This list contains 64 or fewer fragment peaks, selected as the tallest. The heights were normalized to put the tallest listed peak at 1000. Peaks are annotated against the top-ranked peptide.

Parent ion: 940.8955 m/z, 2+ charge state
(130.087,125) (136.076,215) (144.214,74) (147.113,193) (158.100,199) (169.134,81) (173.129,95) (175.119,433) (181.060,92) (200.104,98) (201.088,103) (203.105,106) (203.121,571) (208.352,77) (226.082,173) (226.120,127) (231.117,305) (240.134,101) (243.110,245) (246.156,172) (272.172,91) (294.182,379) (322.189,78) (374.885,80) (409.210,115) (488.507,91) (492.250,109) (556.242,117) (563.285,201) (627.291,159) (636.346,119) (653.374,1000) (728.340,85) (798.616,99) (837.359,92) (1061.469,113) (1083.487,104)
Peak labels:
y1 +K: 147.113
y2 +F: 294.182
y3 +D: 409.210
y4 +M(ox): 556.242
b2 +MV: 231.117
y1-NH3: 130.087
y4-CH4SO: 492.250
y5-CH4SO: 563.285
a2: 203.121
imm Y: 136.076
Sequences that fit:
  MVNQNM(ox)YEEVAM(ox)DFK (0.90)
Modifications: oxidation on M6 and oxidation on M12
Molecular formula: C79H121N19O28S3
Theoretical neutral mass: 1879.7791 Da
Precursor mass error: -1.4 ppm

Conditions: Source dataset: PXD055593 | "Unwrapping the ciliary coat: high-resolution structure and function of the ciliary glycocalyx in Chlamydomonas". Sample from Chlamydomonas reinhardtii. The study characterises the ciliary glycocalyx of Chlamydomonas reinhardtii, whose main component is the mucin-like glycoprotein FMG1B, using cryo-EM, cryo-ET and proteomics, and compares wild type with fmg1b and fmg1a-fmg1b mutants. The runs deposited here are in-source CID LC-MS/MS analyses of isolated cilia from the wild-type strain, used to identify N-glycosites of FMG1B. The protein sample was treated with trypsin for digestion. Fragmentation was carried out by HCD, with Q Exactive HF as the instrument.